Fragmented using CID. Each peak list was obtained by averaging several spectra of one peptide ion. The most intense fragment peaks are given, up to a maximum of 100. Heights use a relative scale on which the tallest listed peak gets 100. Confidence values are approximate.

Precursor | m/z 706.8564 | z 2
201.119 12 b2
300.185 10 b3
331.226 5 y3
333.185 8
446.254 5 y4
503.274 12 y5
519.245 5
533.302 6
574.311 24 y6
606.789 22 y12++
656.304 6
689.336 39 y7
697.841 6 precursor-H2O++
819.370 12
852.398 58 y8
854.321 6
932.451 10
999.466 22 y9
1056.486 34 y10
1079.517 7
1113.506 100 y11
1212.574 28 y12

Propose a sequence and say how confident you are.
SLVGGFYDAGDAIK 0.99

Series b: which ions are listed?
b2 and b3.

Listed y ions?
y3, y4, y5, y6, y7, y8, y9, y10, y11 and y12.